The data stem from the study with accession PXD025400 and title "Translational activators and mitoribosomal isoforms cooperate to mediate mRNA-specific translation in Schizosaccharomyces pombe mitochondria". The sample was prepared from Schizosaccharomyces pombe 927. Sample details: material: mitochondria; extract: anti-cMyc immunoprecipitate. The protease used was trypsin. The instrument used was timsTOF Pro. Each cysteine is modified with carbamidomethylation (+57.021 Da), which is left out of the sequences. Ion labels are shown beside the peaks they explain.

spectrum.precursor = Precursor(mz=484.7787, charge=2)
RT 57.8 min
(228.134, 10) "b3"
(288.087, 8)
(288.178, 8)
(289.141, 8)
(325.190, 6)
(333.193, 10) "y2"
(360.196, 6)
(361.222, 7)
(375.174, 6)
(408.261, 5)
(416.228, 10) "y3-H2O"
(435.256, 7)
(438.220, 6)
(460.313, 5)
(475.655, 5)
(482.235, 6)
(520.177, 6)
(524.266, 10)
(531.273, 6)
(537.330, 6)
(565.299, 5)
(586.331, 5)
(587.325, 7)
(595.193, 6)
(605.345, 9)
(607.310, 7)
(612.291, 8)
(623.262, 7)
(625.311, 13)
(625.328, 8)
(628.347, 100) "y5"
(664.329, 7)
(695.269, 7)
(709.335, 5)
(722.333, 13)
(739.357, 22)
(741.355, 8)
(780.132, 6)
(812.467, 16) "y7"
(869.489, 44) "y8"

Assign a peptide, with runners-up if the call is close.
VGALPPTWK - 99%